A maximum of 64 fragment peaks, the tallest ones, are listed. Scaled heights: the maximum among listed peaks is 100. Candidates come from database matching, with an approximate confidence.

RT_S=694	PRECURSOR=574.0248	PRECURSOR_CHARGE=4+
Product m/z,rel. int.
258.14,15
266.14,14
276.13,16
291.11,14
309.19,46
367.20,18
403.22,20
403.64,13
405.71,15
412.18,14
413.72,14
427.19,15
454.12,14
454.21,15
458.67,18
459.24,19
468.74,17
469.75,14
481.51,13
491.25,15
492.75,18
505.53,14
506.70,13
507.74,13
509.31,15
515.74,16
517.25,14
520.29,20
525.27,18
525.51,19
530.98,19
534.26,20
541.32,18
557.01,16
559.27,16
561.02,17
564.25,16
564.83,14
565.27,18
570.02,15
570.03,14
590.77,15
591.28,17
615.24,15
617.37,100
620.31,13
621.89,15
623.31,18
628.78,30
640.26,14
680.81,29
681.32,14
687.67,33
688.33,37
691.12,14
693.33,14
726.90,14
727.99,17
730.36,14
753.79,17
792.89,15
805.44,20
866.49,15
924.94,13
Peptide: SQQTQHKGFAMDEGMSQVRK - high, 90%
PTMs: none
Calculated mass: 2292.0739 Da
Matched intensity: 22%
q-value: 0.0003
Observed mass: 2292.070 Da
Residues the ladder does not order: S1-Q2, Q3-T4, Q5-A10, M11-E13, G14-M15, S16-K20
Fragment matches: 276.13 internal GFA, 309.19 y5(2+), 403.22 y7(2+), 427.19 b4-H2O, 590.77 y10(2+), 617.37 y5, 693.33 y18(3+), 805.44 y7, 924.94 y16(2+)

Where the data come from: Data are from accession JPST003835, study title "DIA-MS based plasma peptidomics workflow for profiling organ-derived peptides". Source organism: Mus musculus. Sample details: material: muscle; extract: endogenous peptide extract. The peptides went into the measurement without being digested by a protease. MS instrument: timsTOF HT.